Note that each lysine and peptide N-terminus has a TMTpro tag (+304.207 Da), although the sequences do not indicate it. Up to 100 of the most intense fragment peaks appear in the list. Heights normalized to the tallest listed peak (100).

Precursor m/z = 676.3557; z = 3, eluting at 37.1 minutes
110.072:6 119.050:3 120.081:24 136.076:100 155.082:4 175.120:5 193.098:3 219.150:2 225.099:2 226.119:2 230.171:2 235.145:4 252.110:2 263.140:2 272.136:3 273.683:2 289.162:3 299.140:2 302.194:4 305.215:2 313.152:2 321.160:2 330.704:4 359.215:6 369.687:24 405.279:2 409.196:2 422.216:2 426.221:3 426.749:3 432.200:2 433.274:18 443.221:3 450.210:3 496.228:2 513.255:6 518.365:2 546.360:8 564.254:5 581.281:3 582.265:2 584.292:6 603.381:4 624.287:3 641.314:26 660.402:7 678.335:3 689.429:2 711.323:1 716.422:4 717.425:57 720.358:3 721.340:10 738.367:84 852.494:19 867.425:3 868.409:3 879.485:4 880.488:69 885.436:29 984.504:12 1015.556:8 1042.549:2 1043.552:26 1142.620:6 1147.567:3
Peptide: QLGGGYYVFPGASHNR (99%)
Precursor mass error: +5.3 ppm | Bond coverage: 15 of 15 | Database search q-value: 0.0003 | Source protein: Deoxynucleoside triphosphate triphosphohydrolase SAMHD1 (Samhd1, Q60710) | Residues: 181-196
Annotation:
ion	m/z
immonium H	110.07
immonium F	120.08
immonium Y	136.08
int(PG)	155.08
y1	175.12
int(SH)	225.10
int(PGA)	226.12
int(YV-CO)	235.15
int(HN)	252.11
int(YV)	263.14
y2-NH3	272.14
y2	289.16
cleaved tag	305.22
int(PGAS)	313.15
y6²⁺	321.16
y7²⁺	369.69
a1	405.28
y3-NH3	409.20
y3	426.22
b1	433.27
y8²⁺	443.22
int(PGASH)	450.21
y4-NH3	496.23
y4	513.26
a2	518.37
b2	546.36
int(PGASHN)	564.25
y5	584.29
b3	603.38
y6-NH3	624.29
y6	641.31
b4	660.40
a5	689.43
b5	717.43
y7-H2O	720.36
y7-NH3	721.34
y7	738.37
a6	852.49
y8-H2O	867.43
y8-NH3	868.41
b6	880.49
y8	885.44
y9	984.50
a7	1015.56
b7	1043.55
b8	1142.62
y10	1147.57

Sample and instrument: This sample is of Mus musculus origin. The sample was digested using trypsin. Instrument: Q Exactive HF, HCD.